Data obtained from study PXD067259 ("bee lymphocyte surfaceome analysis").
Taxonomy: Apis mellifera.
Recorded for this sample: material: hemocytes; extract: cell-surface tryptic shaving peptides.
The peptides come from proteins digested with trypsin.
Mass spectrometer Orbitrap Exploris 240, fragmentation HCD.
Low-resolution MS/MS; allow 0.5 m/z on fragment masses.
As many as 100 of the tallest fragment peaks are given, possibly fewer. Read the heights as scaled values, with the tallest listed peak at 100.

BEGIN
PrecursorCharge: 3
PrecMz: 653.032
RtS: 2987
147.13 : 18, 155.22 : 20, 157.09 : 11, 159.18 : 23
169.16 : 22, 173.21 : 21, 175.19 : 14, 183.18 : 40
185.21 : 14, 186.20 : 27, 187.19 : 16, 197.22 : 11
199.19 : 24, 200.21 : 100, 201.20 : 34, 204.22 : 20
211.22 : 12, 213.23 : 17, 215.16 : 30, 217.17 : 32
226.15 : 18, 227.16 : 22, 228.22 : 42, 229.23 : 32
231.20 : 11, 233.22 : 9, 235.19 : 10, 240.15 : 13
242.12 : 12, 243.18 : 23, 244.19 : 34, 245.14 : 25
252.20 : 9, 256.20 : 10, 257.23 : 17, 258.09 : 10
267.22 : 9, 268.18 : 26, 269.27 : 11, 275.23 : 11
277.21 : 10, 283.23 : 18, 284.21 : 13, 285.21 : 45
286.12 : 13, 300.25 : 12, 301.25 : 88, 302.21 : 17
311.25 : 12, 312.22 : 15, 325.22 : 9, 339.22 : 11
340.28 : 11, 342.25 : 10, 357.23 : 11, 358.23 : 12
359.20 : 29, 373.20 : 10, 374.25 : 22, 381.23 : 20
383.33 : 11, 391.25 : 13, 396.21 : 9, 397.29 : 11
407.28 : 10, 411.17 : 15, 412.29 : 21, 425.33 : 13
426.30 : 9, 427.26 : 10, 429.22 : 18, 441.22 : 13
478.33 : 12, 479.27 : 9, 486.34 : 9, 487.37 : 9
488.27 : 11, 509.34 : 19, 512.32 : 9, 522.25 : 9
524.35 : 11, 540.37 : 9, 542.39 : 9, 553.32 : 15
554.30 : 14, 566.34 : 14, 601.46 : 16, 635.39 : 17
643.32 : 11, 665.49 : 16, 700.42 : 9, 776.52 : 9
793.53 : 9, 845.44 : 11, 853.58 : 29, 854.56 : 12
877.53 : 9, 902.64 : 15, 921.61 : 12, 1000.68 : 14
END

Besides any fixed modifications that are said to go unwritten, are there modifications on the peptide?
No, nothing to report.

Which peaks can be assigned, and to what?
y1 +K (147.13); y2 +G (204.22); y3 +P (301.25); y4 +Q (429.22); y4^2+ (215.16); y5 +L (542.39); y8 +PIT (853.58); y9 +F (1000.68); b2 +NL (228.22); b3 +M (359.20); b15^2+ (877.53); y2-H2O (186.20); y3-H2O (283.23); y4-NH3 (412.29); y5-H2O (524.35); b3-NH3 (342.25); a2 (200.21); b10^2+ or b5 (601.46); y8 isotope (854.56)

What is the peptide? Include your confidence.
NLMIELDKFPITLQPGK
Probability: 0.99

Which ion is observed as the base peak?
The peak at m/z 200.21 belongs to a2, i.e. the first 2 residues (NL), charge 1+, minus CO.